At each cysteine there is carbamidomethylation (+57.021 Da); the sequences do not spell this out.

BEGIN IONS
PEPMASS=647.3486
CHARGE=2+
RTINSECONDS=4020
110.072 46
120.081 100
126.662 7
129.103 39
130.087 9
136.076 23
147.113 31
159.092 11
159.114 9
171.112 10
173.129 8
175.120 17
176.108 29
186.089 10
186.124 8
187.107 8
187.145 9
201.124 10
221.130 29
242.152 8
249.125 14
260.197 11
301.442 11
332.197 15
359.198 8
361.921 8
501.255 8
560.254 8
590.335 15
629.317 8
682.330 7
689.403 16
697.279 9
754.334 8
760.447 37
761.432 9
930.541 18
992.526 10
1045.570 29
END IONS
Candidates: {"FTDGLAVCGLIK": "firm"}
Precursor mass error: +2.2 ppm; Intensity explained: 55%; Cleavages seen: 7 of 11; Organism: Danio rerio; Precursor neutral mass: 1292.683 Da
Assigned peaks:
* 120.081 = immonium F
* 129.103 = y1-H2O
* 130.087 = y1-NH3
* 147.113 = y1
* 171.112 = int GL
* 221.130 = a2
* 242.152 = int GLA
* 249.125 = b2
* 260.197 = y2
* 590.335 = y5
* 689.403 = y6
* 760.447 = y7
* 930.541 = y9
* 1045.570 = y10

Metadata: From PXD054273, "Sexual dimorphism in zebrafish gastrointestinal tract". Species of origin: Danio rerio. Sample conditions: material: gastrointestinal tract. Protein cleavage by trypsin. MS instrument: Q Exactive HF | fragmentation: HCD.